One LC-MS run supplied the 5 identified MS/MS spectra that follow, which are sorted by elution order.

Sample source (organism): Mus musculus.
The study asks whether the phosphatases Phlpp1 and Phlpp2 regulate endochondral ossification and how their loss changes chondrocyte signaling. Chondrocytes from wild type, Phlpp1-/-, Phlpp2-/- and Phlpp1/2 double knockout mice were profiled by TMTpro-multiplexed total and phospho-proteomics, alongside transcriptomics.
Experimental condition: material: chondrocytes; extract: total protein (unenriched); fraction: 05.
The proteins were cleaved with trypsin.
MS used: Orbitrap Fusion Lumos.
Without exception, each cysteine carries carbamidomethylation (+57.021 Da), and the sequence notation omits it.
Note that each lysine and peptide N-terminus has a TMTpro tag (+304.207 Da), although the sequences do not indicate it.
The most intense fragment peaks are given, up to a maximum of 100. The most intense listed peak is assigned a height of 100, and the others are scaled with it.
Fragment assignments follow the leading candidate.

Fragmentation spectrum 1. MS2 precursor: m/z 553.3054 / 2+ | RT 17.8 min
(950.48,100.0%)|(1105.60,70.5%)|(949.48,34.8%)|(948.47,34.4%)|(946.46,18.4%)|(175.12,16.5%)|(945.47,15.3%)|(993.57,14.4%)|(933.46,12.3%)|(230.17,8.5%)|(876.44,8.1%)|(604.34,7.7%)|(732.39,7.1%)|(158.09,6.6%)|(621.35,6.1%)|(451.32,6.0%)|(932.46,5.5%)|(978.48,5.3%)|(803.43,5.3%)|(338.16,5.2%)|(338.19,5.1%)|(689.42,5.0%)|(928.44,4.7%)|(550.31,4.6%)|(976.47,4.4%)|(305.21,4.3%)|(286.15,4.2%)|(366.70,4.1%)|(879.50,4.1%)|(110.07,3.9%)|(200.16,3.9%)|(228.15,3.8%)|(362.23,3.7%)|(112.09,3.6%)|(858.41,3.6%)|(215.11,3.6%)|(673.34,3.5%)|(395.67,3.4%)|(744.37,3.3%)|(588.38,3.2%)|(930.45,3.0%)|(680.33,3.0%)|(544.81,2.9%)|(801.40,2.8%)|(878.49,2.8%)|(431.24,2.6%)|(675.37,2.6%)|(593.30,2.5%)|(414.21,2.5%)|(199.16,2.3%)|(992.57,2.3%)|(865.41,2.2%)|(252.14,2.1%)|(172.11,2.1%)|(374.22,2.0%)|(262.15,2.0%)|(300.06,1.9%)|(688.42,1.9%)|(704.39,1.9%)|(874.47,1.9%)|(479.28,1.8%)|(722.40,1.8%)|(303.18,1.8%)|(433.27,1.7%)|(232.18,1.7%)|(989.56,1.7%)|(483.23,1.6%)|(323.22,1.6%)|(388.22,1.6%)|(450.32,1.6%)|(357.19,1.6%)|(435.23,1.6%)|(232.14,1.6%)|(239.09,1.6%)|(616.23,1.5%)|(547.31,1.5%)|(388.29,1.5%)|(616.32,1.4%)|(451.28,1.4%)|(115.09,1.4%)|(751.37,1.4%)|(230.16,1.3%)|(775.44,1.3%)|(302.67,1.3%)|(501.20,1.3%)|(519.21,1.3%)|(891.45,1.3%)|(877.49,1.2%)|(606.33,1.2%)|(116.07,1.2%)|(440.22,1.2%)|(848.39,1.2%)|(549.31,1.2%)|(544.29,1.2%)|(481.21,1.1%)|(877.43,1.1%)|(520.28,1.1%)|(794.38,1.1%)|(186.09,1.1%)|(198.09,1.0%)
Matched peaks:
y_1 +R	175.12
y_2 +G	232.14
y_3 +A	303.18
y_4 +A	374.22
y_5 +G	431.24
y_8 +GGA	616.32
y_9 +G	673.34
y_10 +A	744.37
b_1 +G	362.23
b_2 +A	433.27
b_4 +GG	547.31
b_5 +G	604.34
b_6 +A	675.37
b_7 +G	732.39
b_8 +A	803.43
b_9 +A	874.47
y_1-NH3	158.09
y_2-NH3	215.11
y_3-NH3	286.15
y_4-NH3	357.19
y_5-NH3	414.21
a_8	775.44
p-H2O²⁺	544.29
p	1105.60
Imm-R-NH3	112.09
tag ion	305.21
Shortlist:
- GAGGGAGAAGR (confidence 0.90)
Monoisotopic mass: 1104.5961 Da | From protein: Protein arginine N-methyltransferase 9 (Prmt9, Q3U3W5) | Residues: 11-21 | Taxon: Mus musculus | Observed mass: 1104.596 Da

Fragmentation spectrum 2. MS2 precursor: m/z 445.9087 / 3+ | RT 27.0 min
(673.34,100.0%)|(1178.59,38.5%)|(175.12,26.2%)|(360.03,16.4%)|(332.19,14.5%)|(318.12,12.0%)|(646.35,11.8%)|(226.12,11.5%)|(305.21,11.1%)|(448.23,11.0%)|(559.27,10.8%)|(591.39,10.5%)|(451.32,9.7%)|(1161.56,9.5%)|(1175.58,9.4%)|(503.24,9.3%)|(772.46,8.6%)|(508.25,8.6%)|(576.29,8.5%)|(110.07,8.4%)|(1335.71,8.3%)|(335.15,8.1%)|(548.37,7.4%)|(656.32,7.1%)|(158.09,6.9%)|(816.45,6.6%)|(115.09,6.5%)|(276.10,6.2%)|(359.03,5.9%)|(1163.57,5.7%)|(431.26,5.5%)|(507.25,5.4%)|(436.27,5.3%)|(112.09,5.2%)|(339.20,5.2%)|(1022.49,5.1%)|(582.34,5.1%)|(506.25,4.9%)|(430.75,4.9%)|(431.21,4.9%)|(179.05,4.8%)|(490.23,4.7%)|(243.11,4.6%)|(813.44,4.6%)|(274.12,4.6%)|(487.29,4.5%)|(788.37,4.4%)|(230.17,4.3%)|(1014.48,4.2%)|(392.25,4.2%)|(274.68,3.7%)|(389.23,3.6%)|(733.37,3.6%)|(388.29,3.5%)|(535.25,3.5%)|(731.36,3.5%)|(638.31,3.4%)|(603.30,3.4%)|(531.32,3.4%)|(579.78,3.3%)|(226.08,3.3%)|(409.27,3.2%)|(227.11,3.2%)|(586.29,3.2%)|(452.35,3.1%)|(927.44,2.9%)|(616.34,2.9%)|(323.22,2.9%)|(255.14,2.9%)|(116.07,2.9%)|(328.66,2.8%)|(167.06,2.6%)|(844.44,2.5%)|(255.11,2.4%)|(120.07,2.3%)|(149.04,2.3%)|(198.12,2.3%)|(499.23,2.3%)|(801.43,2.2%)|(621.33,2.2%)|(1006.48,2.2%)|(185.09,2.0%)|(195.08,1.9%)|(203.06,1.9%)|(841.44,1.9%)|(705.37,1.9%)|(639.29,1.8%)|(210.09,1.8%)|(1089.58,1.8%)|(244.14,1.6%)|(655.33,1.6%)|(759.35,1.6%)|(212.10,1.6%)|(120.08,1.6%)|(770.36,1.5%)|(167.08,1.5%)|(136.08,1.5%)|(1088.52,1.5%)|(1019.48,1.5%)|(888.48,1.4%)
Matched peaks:
y_1 +R	175.12
y_2 +C	335.15
y_3 +L	448.23
y_4 +Q	576.29
y_5 +P	673.34
y_6 +D	788.37
b_1 +S	392.25
b_2²⁺ +R	274.68
b_3²⁺ +D	332.19
b_5 +PQ	888.48
y_1-NH3	158.09
y_2-NH3	318.12
y_3-NH3	431.21
y_4-NH3	559.27
y_5-NH3	656.32
y_5-NH3²⁺	328.66
y_6-H2O	770.36
y_7-NH3	927.44
b_2-NH3	531.32
b_3-NH3	646.35
p	1335.71
internal PQL	339.20
internal PQLC	499.23
Imm-R-NH3	112.09
tag ion	305.21
Shortlist:
- SRDPQLCR (confidence 0.99)
Monoisotopic mass: 1334.7050 Da | From protein: Nuclear protein localization protein 4 homolog (Nploc4, P60670) | Residues: 124-131 | Taxon: Mus musculus | Observed mass: 1334.704 Da

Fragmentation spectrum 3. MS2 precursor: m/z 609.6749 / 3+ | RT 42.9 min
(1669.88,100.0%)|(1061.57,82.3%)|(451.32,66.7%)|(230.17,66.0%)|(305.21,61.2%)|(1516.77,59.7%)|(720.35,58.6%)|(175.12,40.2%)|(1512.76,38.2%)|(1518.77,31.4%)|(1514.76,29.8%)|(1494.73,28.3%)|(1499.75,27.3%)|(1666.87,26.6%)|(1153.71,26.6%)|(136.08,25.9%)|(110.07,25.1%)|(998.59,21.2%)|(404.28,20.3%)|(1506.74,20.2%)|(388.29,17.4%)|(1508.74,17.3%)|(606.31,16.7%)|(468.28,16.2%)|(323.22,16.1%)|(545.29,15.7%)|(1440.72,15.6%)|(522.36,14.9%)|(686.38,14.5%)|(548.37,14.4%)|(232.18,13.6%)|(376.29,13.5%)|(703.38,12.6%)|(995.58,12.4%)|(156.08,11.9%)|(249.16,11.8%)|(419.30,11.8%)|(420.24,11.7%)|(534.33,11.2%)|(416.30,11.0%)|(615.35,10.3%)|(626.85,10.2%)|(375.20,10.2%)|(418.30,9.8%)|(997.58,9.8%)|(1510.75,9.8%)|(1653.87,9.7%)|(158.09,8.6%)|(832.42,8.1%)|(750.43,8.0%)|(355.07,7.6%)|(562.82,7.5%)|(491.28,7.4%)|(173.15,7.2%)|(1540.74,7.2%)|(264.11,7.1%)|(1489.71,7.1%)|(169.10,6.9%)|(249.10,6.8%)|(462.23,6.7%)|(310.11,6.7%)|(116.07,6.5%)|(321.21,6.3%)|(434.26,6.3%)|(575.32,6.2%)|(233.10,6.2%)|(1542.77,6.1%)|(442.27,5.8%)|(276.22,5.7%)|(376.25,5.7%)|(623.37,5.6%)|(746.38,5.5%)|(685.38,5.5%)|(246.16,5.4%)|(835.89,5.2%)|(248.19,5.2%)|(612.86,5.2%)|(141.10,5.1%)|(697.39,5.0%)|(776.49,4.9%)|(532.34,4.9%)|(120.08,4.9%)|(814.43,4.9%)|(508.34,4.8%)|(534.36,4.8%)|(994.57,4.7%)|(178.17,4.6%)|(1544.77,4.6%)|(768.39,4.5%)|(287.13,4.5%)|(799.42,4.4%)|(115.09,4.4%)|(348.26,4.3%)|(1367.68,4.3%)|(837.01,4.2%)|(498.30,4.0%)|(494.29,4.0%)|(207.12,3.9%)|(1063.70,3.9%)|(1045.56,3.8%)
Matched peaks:
y_1 +R	175.12
y_3 +AE	375.20
y_4 +S	462.23
y_5 +L	575.32
y_6 +Q	703.38
y_7 +E	832.42
y_9²⁺ +EK	697.39
b_1 +E	434.26
b_3²⁺ +EK	498.30
b_4²⁺ +E	562.82
b_5²⁺ +Q	626.85
y_1-NH3	158.09
y_2-NH3	287.13
b_2-H2O	545.29
tag ion	305.21
Shortlist:
- EEKEQLSAER (confidence 0.90)
Monoisotopic mass: 1826.0031 Da | From protein: Structural maintenance of chromosomes protein 3 (Smc3, Q9CW03) | Residues: 286-295 | Taxon: Mus musculus | Observed mass: 1826.003 Da

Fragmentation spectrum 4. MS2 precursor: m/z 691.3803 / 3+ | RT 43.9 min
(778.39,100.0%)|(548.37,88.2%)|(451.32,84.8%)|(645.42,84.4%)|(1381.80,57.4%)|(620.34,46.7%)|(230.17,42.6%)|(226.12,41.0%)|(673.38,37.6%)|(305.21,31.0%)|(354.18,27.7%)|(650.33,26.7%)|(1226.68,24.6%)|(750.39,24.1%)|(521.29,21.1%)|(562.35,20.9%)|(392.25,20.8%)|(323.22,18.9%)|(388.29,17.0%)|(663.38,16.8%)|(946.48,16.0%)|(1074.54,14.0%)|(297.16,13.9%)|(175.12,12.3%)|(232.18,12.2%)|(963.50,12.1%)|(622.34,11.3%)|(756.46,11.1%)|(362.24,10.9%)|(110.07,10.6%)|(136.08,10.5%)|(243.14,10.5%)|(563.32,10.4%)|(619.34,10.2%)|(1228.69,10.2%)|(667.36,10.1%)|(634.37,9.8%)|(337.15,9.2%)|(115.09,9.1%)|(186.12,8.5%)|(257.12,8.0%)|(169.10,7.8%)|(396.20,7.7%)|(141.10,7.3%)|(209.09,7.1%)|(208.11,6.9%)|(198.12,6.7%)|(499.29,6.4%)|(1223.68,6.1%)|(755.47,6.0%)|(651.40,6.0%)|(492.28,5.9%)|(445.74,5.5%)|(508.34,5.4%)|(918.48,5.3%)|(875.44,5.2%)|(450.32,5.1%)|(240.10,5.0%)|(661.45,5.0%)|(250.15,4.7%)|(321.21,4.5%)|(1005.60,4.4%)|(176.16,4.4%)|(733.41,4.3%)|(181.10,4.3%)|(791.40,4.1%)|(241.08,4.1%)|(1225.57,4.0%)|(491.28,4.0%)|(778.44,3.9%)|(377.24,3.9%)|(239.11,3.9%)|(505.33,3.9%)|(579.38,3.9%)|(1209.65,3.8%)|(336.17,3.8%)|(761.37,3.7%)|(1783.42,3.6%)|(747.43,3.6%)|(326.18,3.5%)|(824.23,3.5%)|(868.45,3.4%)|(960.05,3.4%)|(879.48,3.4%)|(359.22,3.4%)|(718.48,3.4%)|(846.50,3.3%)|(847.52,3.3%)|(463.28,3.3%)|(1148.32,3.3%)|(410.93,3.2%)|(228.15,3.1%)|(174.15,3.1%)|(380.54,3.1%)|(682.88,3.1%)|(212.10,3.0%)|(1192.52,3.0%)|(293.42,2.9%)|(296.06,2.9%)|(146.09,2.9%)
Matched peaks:
y_1 +K	451.32
y_2 +P	548.37
y_3 +P	645.42
y_3²⁺	323.22
b_1 +S	392.25
b_2 +E	521.29
b_3 +E	650.33
b_4 +Q	778.39
b_5 +P	875.44
b_6 +A	946.48
b_7 +Q	1074.54
y_4-H2O	755.47
y_4-NH3	756.46
b_4-NH3	761.37
a_3	622.34
a_4	750.39
a_6	918.48
internal QPA	297.16
internal QPQ	354.18
tag ion	305.21
Shortlist:
- SEEQPAQPQQPPK (confidence 0.99)
Monoisotopic mass: 2071.1195 Da | From protein: GRAM domain-containing protein 4 (Gramd4, Q8CB44) | Residues: 187-199 | Taxon: Mus musculus | Observed mass: 2071.119 Da

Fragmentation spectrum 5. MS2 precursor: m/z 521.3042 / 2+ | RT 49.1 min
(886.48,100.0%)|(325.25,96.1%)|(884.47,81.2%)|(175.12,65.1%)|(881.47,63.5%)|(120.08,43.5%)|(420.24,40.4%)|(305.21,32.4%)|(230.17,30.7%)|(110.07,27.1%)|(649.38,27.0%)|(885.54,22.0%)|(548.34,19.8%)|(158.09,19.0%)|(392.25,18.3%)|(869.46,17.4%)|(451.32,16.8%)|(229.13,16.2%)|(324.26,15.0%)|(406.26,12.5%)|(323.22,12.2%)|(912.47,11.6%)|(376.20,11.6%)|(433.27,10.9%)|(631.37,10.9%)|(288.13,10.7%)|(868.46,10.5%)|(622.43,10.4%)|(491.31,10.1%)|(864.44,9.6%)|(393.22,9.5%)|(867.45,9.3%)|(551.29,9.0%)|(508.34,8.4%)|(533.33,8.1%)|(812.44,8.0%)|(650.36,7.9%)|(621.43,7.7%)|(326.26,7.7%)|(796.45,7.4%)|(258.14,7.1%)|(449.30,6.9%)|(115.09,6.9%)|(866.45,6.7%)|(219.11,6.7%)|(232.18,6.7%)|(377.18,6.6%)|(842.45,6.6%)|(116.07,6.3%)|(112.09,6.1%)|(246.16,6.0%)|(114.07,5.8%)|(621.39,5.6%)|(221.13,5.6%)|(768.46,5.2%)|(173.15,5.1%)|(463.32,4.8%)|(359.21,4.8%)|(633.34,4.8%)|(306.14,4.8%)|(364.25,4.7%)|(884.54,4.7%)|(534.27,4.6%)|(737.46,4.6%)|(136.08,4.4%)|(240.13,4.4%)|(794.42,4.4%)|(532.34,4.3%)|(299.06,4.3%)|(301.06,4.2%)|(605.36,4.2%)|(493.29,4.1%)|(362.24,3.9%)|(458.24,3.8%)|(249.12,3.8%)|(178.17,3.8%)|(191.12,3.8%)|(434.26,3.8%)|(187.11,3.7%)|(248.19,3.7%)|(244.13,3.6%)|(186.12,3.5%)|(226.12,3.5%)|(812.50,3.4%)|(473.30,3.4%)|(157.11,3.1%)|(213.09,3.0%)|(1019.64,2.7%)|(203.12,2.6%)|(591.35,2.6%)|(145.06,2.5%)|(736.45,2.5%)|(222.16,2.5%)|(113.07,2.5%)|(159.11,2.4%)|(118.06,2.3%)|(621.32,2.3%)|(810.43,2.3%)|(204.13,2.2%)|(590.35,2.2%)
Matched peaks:
y_1 +R	175.12
y_2 +A	246.16
y_3 +F	393.22
y_5 +GT	551.29
y_6 +V	650.36
b_1 +S	392.25
b_2 +V	491.31
b_3 +G	548.34
b_4 +T	649.38
b_5 +F	796.45
y_1-H2O	157.11
y_1-NH3	158.09
y_2-NH3	229.13
y_3-NH3	376.20
y_5-NH3	534.27
y_6-NH3	633.34
b_2-H2O	473.30
b_4-H2O	631.37
a_1	364.25
a_2	463.32
a_4	621.39
a_5	768.46
internal VGT-H2O	240.13
internal VGT	258.14
internal GTF-H2O	288.13
internal GTF	306.14
internal GTFA	377.18
Imm-R-NH3	112.09
Imm-F	120.08
tag ion	305.21
Shortlist:
- SVGTFAR (confidence 0.99)
Monoisotopic mass: 1040.5939 Da | From protein: Metastasis-associated protein MTA1 (Mta1, Q8K4B0) | Residues: 219-225 | Taxon: Mus musculus | Observed mass: 1040.594 Da